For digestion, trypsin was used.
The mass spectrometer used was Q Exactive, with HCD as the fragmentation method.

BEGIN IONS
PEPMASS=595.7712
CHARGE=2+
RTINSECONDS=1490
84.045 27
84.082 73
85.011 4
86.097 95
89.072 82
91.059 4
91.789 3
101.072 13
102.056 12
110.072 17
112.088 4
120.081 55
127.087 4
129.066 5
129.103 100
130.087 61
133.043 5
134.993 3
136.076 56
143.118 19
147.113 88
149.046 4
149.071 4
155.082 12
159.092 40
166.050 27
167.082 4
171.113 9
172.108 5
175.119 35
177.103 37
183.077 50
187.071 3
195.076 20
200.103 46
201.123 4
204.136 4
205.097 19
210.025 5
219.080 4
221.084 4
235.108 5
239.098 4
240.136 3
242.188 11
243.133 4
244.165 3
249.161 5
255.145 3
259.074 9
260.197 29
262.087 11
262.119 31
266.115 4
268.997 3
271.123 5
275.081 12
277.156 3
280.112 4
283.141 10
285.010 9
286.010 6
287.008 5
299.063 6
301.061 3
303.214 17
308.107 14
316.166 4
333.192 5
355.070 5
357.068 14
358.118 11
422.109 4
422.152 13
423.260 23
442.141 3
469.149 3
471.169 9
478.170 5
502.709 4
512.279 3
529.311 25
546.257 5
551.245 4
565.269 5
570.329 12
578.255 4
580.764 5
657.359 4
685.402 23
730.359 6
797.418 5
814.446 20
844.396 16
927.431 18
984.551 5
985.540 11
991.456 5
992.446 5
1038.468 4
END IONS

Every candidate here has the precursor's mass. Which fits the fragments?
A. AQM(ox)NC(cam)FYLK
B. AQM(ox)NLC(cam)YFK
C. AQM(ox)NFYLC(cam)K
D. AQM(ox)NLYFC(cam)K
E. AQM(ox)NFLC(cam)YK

The peptide is AQM(ox)NC(cam)FYLK (A). Matched b and y ions per candidate: 7 for A, 5 for B, 5 for C, 5 for D and 5 for E.

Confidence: very high
Assigned peaks:
- immonium Q-17, 84.05
- immonium K-17, 84.08
- immonium L/I, 86.10
- immonium Q, 101.07
- immonium F, 120.08
- y(1)-18, 129.10
- y(1)-17, 130.09
- immonium C(cam), 133.04
- immonium Y, 136.08
- y(1), 147.11
- a(2), 172.11
- b(2)-17, 183.08
- b(2), 200.10
- y(2)-18, 242.19
- y(2), 260.20
- y(4)-17^2+, 277.16
- b(3)-64, 283.14
- int NC(cam)F, 422.15
- y(3), 423.26
- int C(cam)FY, 471.17
- y(4), 570.33
- y(5), 730.36
- y(6), 844.40